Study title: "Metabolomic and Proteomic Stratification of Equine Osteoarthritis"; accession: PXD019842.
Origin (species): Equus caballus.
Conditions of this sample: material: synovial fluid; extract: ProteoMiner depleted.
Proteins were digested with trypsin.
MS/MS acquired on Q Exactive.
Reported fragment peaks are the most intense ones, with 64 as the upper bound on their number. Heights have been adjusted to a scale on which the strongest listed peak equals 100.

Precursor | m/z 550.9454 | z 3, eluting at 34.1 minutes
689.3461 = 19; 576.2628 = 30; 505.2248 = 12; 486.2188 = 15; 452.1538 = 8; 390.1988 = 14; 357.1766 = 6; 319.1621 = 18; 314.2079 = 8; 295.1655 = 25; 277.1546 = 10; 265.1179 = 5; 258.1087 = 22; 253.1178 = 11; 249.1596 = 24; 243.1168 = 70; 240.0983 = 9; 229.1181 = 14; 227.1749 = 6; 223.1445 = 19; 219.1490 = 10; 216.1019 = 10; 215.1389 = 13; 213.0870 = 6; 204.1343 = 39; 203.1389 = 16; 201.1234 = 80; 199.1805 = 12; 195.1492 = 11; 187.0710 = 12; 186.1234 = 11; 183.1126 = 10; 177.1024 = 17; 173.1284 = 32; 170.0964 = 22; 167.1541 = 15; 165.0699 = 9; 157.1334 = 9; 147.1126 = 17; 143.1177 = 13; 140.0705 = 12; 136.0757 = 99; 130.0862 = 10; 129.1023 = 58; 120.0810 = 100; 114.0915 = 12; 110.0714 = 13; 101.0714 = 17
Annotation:
  101.0714 immonium Q
  129.1023 y_1-18
  130.0862 y_1-17
  136.0757 immonium Y
  147.1126 y_1
  186.1234 y_2-18
  201.1234 a_2
  204.1343 y_2
  229.1181 b_2
  253.1178 y_5^2+
  258.1087 internal ADA
  314.2079 internal LSI
  319.1621 y_3
  357.1766 b_3
  390.1988 y_4
  486.2188 b_4
  505.2248 y_5
  576.2628 y_6
  689.3461 y_7
Ranking:
1) DIQEYLSILADADGK | very strong, 99%
PTMs: none
Formula: C72H115N17O27
Mass error: -0.3 ppm
Share of listed intensity explained: 49%
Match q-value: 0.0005
Protein: Apolipoprotein B (APOB, A0A3Q2HRX3)
Order taken from the database: D1-I2, Y5-I8